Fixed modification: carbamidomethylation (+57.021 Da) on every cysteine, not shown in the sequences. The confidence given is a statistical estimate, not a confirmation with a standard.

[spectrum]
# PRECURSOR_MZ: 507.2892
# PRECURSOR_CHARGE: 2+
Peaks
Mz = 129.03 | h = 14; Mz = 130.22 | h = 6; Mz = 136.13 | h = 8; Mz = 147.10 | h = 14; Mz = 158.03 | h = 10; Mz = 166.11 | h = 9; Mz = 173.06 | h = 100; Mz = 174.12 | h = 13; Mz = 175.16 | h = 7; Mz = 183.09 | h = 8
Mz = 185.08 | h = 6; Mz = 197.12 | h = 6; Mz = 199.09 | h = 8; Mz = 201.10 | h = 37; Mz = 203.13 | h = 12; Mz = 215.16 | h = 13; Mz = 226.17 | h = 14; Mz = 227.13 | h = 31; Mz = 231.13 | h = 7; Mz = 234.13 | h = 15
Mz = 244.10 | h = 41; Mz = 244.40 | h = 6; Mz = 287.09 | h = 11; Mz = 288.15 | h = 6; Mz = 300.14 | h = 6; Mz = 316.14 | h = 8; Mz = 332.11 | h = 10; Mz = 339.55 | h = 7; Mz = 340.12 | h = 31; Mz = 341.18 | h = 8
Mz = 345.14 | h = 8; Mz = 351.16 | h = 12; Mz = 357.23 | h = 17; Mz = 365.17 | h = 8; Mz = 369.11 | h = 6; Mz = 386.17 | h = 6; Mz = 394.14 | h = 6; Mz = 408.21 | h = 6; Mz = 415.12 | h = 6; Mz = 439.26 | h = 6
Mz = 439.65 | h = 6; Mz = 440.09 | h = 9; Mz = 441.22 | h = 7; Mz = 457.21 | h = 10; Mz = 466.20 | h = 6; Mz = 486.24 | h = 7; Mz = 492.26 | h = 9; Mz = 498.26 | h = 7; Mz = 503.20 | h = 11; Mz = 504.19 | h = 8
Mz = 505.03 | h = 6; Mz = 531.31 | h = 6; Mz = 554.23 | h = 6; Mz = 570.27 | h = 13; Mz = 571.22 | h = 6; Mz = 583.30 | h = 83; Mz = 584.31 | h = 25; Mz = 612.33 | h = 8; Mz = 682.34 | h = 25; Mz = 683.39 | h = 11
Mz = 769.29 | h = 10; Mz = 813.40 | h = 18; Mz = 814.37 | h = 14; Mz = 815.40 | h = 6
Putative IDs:
1. SLMVPELPK (99%)
PTMs: none; Precursor mass error: +1.1 ppm; Intensity explained: 53%; Bonds covered: 7 of 8; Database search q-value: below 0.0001; Protein's organism: Trichodesmium erythraeum; Precursor neutral mass: 1012.564 Da; Residues the ladder does not order: S1-L2
Labelled peaks:
  173.06 a(2)
  583.30 y(5)
  244.10 y(2)
  201.10 b(2)
  227.13 y(2)-NH3
  584.31 y(5) M+1
  682.34 y(6)
  813.40 y(7)
  357.23 y(3)
  147.10 y(1)
  226.17 y(2)-H2O
  129.03 y(1)-H2O
  683.39 y(6) M+1
  332.11 b(3)
  183.09 b(2)-H2O
  486.24 y(4)
  498.26 precursor-H2O(2+)

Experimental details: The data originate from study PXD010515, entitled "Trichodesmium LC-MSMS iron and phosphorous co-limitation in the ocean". Derived from Trichodesmium erythraeum IMS101. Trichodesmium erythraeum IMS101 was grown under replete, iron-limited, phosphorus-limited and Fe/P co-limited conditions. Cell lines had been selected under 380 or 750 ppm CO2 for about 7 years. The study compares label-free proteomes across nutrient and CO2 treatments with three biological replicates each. Experimental condition: strain: IMS101. Digest: trypsin. The instrument in this experiment was Orbitrap Fusion. Fragments were measured at unit resolution, so match them within 0.5 m/z.